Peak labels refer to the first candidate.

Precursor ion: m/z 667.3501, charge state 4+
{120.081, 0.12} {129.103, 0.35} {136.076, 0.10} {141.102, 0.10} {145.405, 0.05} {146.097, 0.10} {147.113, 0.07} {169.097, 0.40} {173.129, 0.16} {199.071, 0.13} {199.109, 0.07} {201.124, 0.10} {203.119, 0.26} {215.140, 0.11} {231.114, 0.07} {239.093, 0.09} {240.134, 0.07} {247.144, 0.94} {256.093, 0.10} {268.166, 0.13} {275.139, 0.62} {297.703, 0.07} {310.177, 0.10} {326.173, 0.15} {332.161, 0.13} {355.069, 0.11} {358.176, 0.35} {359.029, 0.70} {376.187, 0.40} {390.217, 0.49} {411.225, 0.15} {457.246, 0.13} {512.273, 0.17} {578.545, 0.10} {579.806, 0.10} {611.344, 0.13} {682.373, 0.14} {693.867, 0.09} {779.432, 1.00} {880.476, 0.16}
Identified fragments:
y(1) 147.113
y(2) 310.177
y(3) 411.225
y(4) 512.273
y(5) 611.344
y(6) 682.373
y(7) 779.432
y(7)++ 390.217
y(8) 880.476
b(2) 275.139
b(3) 376.187
b(10)++ 579.806
b(12)++ 693.867
y(1)-H2O 129.103
b(3)-H2O 358.176
b(4)-H2O 457.246
a(2) 247.144
int PA-CO 141.102
int PA 169.097
int TV-CO 173.129
int TP 199.109
int TV 201.124
int LT 215.140
int PAV 268.166
int PEV 326.173
F immonium 120.081
Y immonium 136.076
Proposed peptide: (+26.02)-TFTVTEKPEVIDASELTPAVTTYK (confidence 0.85); or anything else (confidence 0.15)
Modifications: an acetaldehyde adduct on the N-terminus
Calculated monoisotopic mass: 2665.3738 Da
Intensity explained: 77%
Cleavages seen: 12 of 23
Protein: Immunoglobulin G-binding protein G (spg, P06654)
Species: Streptococcus sp.
Measured neutral mass: 2665.371 Da
Order not fixed by the main ion series: T1-F2, V4-V10, I11-D12, A13-L16

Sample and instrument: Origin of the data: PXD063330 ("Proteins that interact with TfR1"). The sample was obtained from Homo sapiens. The study investigates noncanonical nuclear functions of transferrin receptor 1 (TfR1), including its interaction with p53 and regulation of nucleotide excision repair genes. To find TfR1 interaction partners, cells stably expressing Flag-tagged TfR1 were subjected to anti-Flag immunoprecipitation, and co-precipitated proteins were identified by LC-MS/MS. Sample conditions: material: cell lysate immunoprecipitate; genotype: stable Flag-TfR1 expression; treatment: anti-Flag pull-down (bait Flag-TfR1); extract: anti-Flag immunoprecipitation, gel-excised tryptic digest. The sample was digested using trypsin. MS2 spectra: HCD, acquired on Q Exactive.